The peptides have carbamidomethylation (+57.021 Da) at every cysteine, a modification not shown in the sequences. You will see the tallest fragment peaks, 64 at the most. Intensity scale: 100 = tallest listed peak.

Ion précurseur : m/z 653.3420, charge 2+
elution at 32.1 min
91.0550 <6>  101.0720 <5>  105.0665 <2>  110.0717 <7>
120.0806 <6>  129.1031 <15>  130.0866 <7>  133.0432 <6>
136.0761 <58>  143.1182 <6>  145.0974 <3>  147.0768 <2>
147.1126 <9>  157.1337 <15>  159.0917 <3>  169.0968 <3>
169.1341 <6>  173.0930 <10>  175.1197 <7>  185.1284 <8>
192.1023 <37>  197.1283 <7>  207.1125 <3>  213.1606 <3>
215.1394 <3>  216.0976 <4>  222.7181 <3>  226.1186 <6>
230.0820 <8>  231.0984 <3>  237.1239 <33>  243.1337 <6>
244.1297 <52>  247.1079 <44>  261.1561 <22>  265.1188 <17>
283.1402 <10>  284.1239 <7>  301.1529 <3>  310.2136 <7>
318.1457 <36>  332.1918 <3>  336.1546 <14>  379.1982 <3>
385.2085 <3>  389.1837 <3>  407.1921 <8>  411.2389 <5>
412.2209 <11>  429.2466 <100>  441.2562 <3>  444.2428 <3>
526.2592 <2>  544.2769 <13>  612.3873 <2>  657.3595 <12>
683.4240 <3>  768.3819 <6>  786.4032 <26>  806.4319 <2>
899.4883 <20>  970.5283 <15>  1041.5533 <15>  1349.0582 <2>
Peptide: YTAALEIDPANK, probability 99%
Theoretical neutral mass: 1304.6612 Da
Bond coverage: 10 of 11
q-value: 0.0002
Source protein: J domain-containing protein (SMACR_02254, A0A8S8ZID9)
Stretches of unproven order: Y1-T2
Labelled peaks:
| m/z | ion |
|---|---|
| 147.1126 | y1 +K |
| 261.1561 | y2 +N |
| 332.1918 | y3 +A |
| 429.2466 | y4 +P |
| 544.2769 | y5 +D |
| 657.3595 | y6 +I |
| 786.4032 | y7 +E |
| 899.4883 | y8 +L |
| 970.5283 | y9 +A |
| 1041.5533 | y10 +A |
| 265.1188 | b2 +YT |
| 336.1546 | b3 +A |
| 407.1921 | b4 +A |
| 129.1031 | y1-H2O |
| 130.0866 | y1-NH3 |
| 244.1297 | y2-NH3 |
| 411.2389 | y4-H2O |
| 412.2209 | y4-NH3 |
| 526.2592 | y5-H2O |
| 768.3819 | y7-H2O |
| 247.1079 | b2-H2O |
| 318.1457 | b3-H2O |
| 389.1837 | b4-H2O |
| 237.1239 | a2 |
| 379.1982 | a4 |
| 145.0974 | int. TA-CO |
| 157.1337 | int. AL-CO |
| 169.0968 | int. PA |
| 173.0930 | int. TA |
| 185.1284 | int. AL |
| 215.1394 | int. LE-CO |
| 243.1337 | int. LE |
| 283.1402 | int. PAN |
| 284.1239 | int. DPA |
| 385.2085 | int. AALE |
| 136.0761 | Y immonium |

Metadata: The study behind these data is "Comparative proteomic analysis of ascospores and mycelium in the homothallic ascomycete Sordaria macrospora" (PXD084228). The sample is from Sordaria macrospora. Experimental condition: genotype: wild type; medium: SWG medium. Digestion of the proteins employed trypsin. Instrument used: Q Exactive HF. Fragmentation used: HCD.